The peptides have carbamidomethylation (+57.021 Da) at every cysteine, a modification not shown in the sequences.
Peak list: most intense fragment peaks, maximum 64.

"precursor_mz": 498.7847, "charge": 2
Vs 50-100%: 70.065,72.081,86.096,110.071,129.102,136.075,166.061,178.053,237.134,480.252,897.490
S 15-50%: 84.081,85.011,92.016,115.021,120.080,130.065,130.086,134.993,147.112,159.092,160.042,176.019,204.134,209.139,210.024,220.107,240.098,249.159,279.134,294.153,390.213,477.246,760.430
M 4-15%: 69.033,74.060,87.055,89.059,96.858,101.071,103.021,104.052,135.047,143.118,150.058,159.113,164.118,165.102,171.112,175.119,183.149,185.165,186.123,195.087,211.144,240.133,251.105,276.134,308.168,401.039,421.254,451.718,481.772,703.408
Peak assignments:
Imm-V 72.081
Imm-K-NH3 84.081
Imm-L/I 86.096
Imm-H 110.071
y1-H2O 129.102
y1-NH3 130.086
y1 147.112
Imm-W 159.092
y2-H2O 186.123
y2 204.134
a2 209.139
b2 237.134
b3 294.153
int(HGI) 308.168
y3 390.213
int(HGIL) 421.254
y4 477.246
y6 703.408
y7 760.430
y8 897.490
Candidate peptides:
- VHGILSWGK - 0.99
Molecular formula: C47H73N13O11; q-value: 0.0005; Protein match: 1700074P13Rik protein (Prss59, Q9D9G7); Location: 215-223; Order taken from the database: none

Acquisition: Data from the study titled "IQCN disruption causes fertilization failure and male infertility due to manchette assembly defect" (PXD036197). Species: Mus musculus. Sample conditions: strain: C57BL/6J; material: testis; time: 8 weeks of age; extract: calmodulin immunoprecipitation eluate. Protease: trypsin. Spectra from Q Exactive HF. Fragments with a clear isotope pattern were recalculated as singly charged ions.